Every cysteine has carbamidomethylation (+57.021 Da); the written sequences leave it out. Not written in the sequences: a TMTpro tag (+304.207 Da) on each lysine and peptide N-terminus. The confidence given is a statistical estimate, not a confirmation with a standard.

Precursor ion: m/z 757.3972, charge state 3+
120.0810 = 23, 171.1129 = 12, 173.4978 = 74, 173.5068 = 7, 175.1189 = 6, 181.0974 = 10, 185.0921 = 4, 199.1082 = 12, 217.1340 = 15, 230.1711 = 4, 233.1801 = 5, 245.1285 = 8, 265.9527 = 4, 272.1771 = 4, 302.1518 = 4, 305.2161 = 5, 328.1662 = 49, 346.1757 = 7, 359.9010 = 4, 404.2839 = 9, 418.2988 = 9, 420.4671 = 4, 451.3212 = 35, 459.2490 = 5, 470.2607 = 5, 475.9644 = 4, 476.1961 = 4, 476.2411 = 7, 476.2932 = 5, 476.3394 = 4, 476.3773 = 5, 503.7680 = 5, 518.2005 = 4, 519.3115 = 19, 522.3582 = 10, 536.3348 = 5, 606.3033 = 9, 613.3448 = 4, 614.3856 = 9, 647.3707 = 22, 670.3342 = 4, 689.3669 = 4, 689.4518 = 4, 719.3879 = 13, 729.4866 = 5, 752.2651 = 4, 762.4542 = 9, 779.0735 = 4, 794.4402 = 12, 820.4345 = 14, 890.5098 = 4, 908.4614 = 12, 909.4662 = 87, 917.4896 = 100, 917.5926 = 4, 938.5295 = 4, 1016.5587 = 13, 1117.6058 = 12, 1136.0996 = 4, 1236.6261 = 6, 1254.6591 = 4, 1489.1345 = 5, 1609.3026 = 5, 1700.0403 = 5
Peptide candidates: {"VDQFDPFTVPTISAICR": "very high, 99%"}
Monoisotopic mass: 2269.1737 Da
Precursor mass error: -1.7 ppm
Bonds covered: 12 of 16
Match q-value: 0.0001
Protein match: DNA primase small subunit (Prim1, P20664)
Residues: 338-354
Observed mass: 2269.170 Da
Order not shown by the fragments: P6-F7, S13-C16
Interpreted peaks:
120.0810 = 23 (Imm-F), 171.1129 = 12 (PT-CO internal), 173.4978 = 74 (?), 173.5068 = 7 (?), 175.1189 = 6 (y1), 181.0974 = 10 (PT-H2O internal), 185.0921 = 4 (?), 199.1082 = 12 (PT internal), 217.1340 = 15 (PF-CO internal), 230.1711 = 4 (?), 233.1801 = 5 (?), 245.1285 = 8 (PF internal), 265.9527 = 4 (?), 272.1771 = 4 (?), 302.1518 = 4 (?), 305.2161 = 5 (tag ion), 328.1662 = 49 (PFT-H2O internal), 346.1757 = 7 (PFT internal), 359.9010 = 4 (?), 404.2839 = 9 (b1), 418.2988 = 9 (?), 420.4671 = 4 (?), 451.3212 = 35 (?), 459.2490 = 5 (y8++), 470.2607 = 5 (PTISA internal), 475.9644 = 4 (?), 476.1961 = 4 (?), 476.2411 = 7 (?), 476.2932 = 5 (?), 476.3394 = 4 (?), 476.3773 = 5 (?), 503.7680 = 5 (?), 518.2005 = 4 (?), 519.3115 = 19 (b2), 522.3582 = 10 (?), 536.3348 = 5 (?), 606.3033 = 9 (y5), 613.3448 = 4 (?), 614.3856 = 9 (?), 647.3707 = 22 (b3), 670.3342 = 4 (?), 689.3669 = 4 (?), 689.4518 = 4 (?), 719.3879 = 13 (y6), 729.4866 = 5 (?), 752.2651 = 4 (?), 762.4542 = 9 (?), 779.0735 = 4 (?), 794.4402 = 12 (b4), 820.4345 = 14 (y7), 890.5098 = 4 (?), 908.4614 = 12 (?), 909.4662 = 87 (b5), 917.4896 = 100 (y8), 917.5926 = 4 (?), 938.5295 = 4 (?), 1016.5587 = 13 (y9), 1117.6058 = 12 (y10), 1136.0996 = 4 (?), 1236.6261 = 6 (b8-H2O), 1254.6591 = 4 (?), 1489.1345 = 5 (?), 1609.3026 = 5 (?), 1700.0403 = 5 (?)

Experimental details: Sample source (organism): Mus musculus. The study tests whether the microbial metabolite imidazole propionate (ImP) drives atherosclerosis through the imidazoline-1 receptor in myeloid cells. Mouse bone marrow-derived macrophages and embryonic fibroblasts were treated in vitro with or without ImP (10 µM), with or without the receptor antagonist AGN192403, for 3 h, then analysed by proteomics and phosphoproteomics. The digest was prepared with trypsin. How were the spectra acquired? On Orbitrap Fusion, using HCD.